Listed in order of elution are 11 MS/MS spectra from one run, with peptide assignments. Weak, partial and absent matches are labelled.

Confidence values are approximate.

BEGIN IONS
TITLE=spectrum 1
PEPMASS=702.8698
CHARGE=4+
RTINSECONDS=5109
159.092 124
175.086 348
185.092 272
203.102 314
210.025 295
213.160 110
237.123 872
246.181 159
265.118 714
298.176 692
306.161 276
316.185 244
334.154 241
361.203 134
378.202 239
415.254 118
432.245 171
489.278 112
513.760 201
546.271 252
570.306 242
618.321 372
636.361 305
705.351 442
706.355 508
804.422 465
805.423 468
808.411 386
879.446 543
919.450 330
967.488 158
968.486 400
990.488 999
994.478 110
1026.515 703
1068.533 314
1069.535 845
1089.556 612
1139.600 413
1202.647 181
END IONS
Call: unknown

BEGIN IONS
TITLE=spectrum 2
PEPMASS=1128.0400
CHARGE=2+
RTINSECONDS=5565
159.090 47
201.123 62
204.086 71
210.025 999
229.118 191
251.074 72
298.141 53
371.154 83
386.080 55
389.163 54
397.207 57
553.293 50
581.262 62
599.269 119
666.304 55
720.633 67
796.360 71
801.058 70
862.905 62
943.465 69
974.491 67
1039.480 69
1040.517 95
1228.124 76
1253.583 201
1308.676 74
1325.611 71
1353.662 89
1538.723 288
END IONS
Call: EVVSDSVWVDVKDTC[Carbamidomethyl]MGSLK picked at isotope +1 - good
Matched peaks: y7 796.360, y9 1039.480, y11 1253.583, y13 1538.723, y15^2 862.905, b2 229.118, b4-H2O 397.207, b6-H2O 599.269, a2 201.123, internal VSDS 389.163, W immonium 159.090

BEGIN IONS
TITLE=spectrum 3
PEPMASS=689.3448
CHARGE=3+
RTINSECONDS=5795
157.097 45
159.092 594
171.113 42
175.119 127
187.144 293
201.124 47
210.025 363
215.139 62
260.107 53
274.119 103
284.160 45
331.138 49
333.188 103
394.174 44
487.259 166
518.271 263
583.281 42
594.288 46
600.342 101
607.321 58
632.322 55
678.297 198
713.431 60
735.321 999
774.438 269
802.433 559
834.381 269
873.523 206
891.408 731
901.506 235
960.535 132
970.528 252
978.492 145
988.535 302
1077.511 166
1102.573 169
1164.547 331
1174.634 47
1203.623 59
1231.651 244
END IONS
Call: RFWAAGIVSWGVGC[Carbamidomethyl]GQTGR picked at isotope +1 - firm
Matched peaks: y1 175.119, y3 333.188, y5 518.271, y6 678.297, y7 735.321, y8 834.381, y9 891.408, y10 1077.511, b5 632.322, b7 802.433, b8 901.506, b9 988.535, b10 1174.634, b11 1231.651, y6-NH3^2 331.138, b9-H2O 970.528, b11-H2O^2 607.321, a7 774.438, a9 960.535, internal GV 157.097, internal GI 171.113, internal SW 274.119, W immonium 159.092

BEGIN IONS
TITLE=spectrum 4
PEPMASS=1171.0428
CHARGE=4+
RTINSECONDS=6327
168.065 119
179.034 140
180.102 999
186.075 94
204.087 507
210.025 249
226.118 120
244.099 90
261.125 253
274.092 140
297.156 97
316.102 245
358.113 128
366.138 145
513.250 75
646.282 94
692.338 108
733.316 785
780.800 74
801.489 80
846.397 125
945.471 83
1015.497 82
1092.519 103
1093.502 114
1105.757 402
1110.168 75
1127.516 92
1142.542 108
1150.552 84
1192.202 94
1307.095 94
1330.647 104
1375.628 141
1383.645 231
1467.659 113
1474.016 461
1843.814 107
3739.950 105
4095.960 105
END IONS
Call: IM[Oxidation]PQASFDQLHMVSETVHDVLHAC[Carbamidomethyl]C[Carbamidomethyl]KDEPGHFVLPC[Carbamidomethyl]AEEK picked at isotope +3 - tentative
Matched peaks: y6 733.316, y7 846.397, y8 945.471, y12^2 692.338, b2 261.125

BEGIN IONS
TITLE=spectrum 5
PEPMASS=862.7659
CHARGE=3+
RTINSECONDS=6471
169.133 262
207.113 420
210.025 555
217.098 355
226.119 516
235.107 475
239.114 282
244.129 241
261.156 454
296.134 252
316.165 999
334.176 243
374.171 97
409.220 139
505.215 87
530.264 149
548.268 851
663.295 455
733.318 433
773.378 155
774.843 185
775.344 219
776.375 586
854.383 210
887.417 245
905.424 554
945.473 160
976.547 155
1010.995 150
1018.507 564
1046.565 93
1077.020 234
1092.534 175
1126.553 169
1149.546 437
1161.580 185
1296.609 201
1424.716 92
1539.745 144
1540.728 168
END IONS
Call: FSVVDQEKIDKFMLELDGTENK picked at isotope +1 - firm
Matched peaks: y2 261.156, y6 663.295, y7 776.375, y8 905.424, y9 1018.507, y10 1149.546, y11 1296.609, y12 1424.716, y13 1539.745, y18^2 1077.020, y19^2 1126.553, b2 235.107, b3 334.176, b5 548.268, b9 1046.565, b10 1161.580, y2-NH3 244.129, y8-H2O 887.417, b2-H2O 217.098, b3-H2O 316.165, b5-H2O 530.264, b17-NH3^2 1010.995, a2 207.113

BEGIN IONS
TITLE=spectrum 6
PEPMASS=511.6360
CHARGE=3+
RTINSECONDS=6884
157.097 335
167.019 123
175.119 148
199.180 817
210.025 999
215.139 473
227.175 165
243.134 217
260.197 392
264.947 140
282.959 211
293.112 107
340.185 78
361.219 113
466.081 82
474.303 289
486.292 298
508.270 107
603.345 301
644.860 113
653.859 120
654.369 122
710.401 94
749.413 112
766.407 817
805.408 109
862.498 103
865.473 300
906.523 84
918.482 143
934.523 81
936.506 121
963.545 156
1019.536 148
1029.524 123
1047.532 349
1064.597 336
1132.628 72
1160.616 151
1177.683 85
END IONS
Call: LLEITTLQIPEIK plus a sodium ion in place of a proton (+21.982 Da), site not determined - good
Matched peaks: y2 260.197, y4 508.270, y6 749.413, y7 862.498, y8 963.545, y9 1064.597, y10 1177.683, y11^2 653.859, y12^2 710.401, b2 227.175, y5-H2O 603.345, y11-H2O^2 644.860, a2 199.180

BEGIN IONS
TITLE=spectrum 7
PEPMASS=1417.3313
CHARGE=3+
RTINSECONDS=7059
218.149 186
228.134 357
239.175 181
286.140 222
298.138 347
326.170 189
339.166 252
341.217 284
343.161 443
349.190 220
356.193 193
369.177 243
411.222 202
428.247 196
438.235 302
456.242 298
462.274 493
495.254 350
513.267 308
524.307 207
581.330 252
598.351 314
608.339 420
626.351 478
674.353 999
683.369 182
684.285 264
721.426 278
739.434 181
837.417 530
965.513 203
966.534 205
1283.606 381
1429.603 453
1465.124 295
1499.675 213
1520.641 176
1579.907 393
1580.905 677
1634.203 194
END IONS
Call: GLIGDGLIQVQVQAPAEAAEDYC[Carbamidomethyl]TSYTDC[Carbamidomethyl]SAKYPDLMAK picked at isotope +1 - good
Matched peaks: y2 218.149, y3 349.190, y4 462.274, y6 674.353, y7 837.417, y8 965.513, y11 1283.606, y13 1499.675, b4 341.217, b5 456.242, b6 513.267, b7 626.351, b8 739.434, b5-H2O 438.235, b6-H2O 495.254, b7-H2O 608.339, b8-H2O 721.426, a5 428.247, a7 598.351, internal QV 228.134, internal IGD 286.140, internal PAE 298.138, internal PDL 326.170, internal IGDG 343.161, internal QVQ 356.193, internal APAE 369.177

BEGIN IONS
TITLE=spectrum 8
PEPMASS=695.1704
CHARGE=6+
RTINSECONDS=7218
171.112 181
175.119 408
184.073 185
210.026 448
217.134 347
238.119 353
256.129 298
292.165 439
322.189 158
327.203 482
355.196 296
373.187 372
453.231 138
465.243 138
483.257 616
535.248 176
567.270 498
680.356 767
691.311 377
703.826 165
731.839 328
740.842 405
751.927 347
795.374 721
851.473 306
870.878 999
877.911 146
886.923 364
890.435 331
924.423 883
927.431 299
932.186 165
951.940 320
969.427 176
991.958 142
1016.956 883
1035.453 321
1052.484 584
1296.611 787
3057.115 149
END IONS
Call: YKPPPN[Deamidated]EAFTDSSHTVMEIQLPTGVQPFQEDLNMFR picked at isotope +1 - tentative; alternatively YKPPPNEAFTDSSHTVMEIQLPTGVQPFQEDLNMFR picked at isotope +2 - speculative; alternatively YKPPPNEAFTDSSHTVMEIQLPTGVQ[Deamidated]PFQEDLNMFR picked at isotope +1 - speculative
Matched peaks (best match): y1 175.119, y2 322.189, y3 453.231, y4 567.270, y5 680.356, y6 795.374, y7 924.423, y8 1052.484, y10 1296.611, b2 292.165, b16^2 886.923, b18^2 1016.956, y8-NH3 1035.453, y11-H2O^2 703.826, b16-H2O^2 877.911, internal PTG-H2O 238.119, internal PTG 256.129, internal PTGV 355.196, internal QPF 373.187, internal PTGVQ 483.257

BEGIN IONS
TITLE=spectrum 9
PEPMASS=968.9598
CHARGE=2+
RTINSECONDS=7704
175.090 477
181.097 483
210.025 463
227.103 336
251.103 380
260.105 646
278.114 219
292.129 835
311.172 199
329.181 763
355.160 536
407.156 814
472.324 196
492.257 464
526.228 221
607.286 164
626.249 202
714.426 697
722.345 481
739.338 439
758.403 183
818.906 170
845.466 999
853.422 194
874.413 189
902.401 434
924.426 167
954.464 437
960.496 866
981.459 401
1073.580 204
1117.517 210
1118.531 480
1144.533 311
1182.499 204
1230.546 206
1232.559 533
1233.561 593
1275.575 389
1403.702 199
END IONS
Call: YQDFLGKEYMIAMQSL - fair
Matched peaks: b2 292.129, b3 407.156, b8 981.459, b9 1144.533, b10 1275.575, y3-H2O 329.181

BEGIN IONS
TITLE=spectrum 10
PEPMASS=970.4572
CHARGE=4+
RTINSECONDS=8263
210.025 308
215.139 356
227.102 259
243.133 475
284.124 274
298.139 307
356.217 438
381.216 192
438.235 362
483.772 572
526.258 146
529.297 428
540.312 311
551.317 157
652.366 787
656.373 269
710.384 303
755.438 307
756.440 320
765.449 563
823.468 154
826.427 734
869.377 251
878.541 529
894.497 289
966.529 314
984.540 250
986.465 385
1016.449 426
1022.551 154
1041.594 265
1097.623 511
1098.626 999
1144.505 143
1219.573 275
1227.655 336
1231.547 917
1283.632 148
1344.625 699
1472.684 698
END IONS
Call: VDMEDFEGNKVYAQYSSFSVGPEAEGYLLTLGSFK picked at isotope +1 - tentative; alternatively VDMEDFEGN[Deamidated]KVYAQYSSFSVGPEAEGYLLTLGSFK - speculative; alternatively VDMEDFEGNKVYAQ[Deamidated]YSSFSVGPEAEGYLLTLGSFK - speculative
Matched peaks (best match): y3 381.216, y4 438.235, y5 551.317, y6 652.366, y7 765.449, y8 878.541, y9 1041.594, y10 1098.626, y11 1227.655, internal GPE 284.124, internal PEA 298.139

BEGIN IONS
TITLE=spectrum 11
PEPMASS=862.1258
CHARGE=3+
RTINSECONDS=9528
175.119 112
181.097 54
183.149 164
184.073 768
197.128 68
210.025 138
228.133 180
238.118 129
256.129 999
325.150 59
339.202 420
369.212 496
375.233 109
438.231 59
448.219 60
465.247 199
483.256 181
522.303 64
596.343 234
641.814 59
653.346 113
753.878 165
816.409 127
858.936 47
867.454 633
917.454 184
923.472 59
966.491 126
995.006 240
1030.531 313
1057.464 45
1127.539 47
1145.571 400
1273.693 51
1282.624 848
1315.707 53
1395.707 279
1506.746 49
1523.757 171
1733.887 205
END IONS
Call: [Formyl]-INLNLGPTPIQIHDLTYMFLSR - good
Matched peaks: y1 175.119, y3 375.233, y4 522.303, y5 653.346, y6 816.409, y7 917.454, y8 1030.531, y9 1145.571, y10 1282.624, y10^2 641.814, y11 1395.707, y12 1523.757, y14 1733.887, y14^2 867.454, y16^2 966.491, y17^2 995.006, b2 256.129, b3 369.212, b4 483.256, b5 596.343, y9-H2O 1127.539, y12-NH3 1506.746, y12-NH3^2 753.878, y14-NH3^2 858.936, b2-H2O 238.118, b4-H2O 465.247, a2 228.133, internal PIQ 339.202

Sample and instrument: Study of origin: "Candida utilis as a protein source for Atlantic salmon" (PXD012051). Derived from Salmo salar. The proteins underwent trypsin digestion. Instrument | Q Exactive.